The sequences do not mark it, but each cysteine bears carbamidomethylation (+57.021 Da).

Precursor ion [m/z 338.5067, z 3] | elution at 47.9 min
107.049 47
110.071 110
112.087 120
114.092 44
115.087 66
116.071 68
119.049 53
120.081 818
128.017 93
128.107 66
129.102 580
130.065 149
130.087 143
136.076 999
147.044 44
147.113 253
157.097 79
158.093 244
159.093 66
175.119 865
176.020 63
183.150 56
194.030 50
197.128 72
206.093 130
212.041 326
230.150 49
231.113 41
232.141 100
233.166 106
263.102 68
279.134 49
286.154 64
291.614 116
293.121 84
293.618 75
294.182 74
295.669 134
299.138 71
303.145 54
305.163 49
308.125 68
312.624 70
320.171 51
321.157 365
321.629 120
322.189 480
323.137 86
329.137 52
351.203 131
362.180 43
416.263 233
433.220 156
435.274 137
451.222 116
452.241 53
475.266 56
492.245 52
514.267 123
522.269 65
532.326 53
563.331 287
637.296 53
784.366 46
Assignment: TKFDAEFR (high)
Mods: none | Monoisotopic mass: 1012.4978 Da | Precursor mass error: +0.5 ppm | Share of listed intensity explained: 31% | Cleavages seen: 5 of 7
Assigned peaks:
107.049 47 unknown
110.071 110 unknown
112.087 120 imm R-NH3
114.092 44 unknown
115.087 66 unknown
116.071 68 unknown
119.049 53 unknown
120.081 818 imm F
128.017 93 unknown
128.107 66 unknown
129.102 580 unknown
130.065 149 unknown
130.087 143 unknown
136.076 999 unknown
147.044 44 unknown
147.113 253 unknown
157.097 79 unknown
158.093 244 y1-NH3
159.093 66 unknown
175.119 865 y1
176.020 63 unknown
183.150 56 unknown
194.030 50 unknown
197.128 72 unknown
206.093 130 unknown
212.041 326 unknown
230.150 49 b2
231.113 41 unknown
232.141 100 unknown
233.166 106 unknown
263.102 68 unknown
279.134 49 unknown
286.154 64 unknown
291.614 116 unknown
293.121 84 unknown
293.618 75 unknown
294.182 74 unknown
295.669 134 unknown
299.138 71 unknown
303.145 54 unknown
305.163 49 y2-NH3
308.125 68 unknown
312.624 70 unknown
320.171 51 unknown
321.157 365 unknown
321.629 120 unknown
322.189 480 y2
323.137 86 unknown
329.137 52 unknown
351.203 131 unknown
362.180 43 unknown
416.263 233 unknown
433.220 156 y3-H2O
435.274 137 unknown
451.222 116 unknown
452.241 53 unknown
475.266 56 unknown
492.245 52 b4
514.267 123 unknown
522.269 65 y4
532.326 53 unknown
563.331 287 unknown
637.296 53 y5
784.366 46 y6

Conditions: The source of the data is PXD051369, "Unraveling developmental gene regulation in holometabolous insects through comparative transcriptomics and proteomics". The sample comes from Bombyx mori. The sample: material: whole animal; time: egg, freshly laid (white); stage: egg. The proteins underwent trypsin digestion. Fragmentation: HCD; instrument: Orbitrap Exploris 480.